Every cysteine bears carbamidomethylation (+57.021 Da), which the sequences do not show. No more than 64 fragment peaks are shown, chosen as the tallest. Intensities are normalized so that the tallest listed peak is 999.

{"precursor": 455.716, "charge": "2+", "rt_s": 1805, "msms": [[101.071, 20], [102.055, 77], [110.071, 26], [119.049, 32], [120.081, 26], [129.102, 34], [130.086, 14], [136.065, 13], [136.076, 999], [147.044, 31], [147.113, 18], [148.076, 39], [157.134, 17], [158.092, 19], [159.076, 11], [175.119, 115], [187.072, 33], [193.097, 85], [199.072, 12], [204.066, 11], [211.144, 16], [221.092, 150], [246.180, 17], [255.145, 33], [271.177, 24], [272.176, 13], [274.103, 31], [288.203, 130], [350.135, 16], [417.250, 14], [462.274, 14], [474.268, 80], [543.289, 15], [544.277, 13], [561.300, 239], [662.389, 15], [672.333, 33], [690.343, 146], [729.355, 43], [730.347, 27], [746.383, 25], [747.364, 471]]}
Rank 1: YGQ(+0.98)SGEIR
P(correct): 0.99
Mods: deamidation on Q3 | Calculated mass: 909.4192 Da | Intensity explained: 86% | Bond coverage: 7 of 7 | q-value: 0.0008 | Stretches of unproven order: none
Peak labels:
175.12 → y1
288.20 → y2
417.25 → y3
474.27 → y4
561.30 → y5
690.34 → y6
747.36 → y7
221.09 → b2
350.14 → b3
158.09 → y1-NH3
271.18 → y2-NH3
543.29 → y5-H2O
544.28 → y5-NH3
672.33 → y6-H2O
729.36 → y7-H2O
193.10 → a2
159.08 → int(GQ(+0.98)-CO)
187.07 → int(GQ(+0.98))
274.10 → int(GQ(+0.98)S)
102.06 → imm. E
136.08 → imm. Y

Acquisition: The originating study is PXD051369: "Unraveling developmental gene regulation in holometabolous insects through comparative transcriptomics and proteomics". Sample from Bombyx mori. Sample details: material: whole animal; time: egg, freshly laid (white); stage: egg. The peptides come from proteins digested with trypsin. Instrument used: Orbitrap Exploris 480. Fragmentation used: HCD.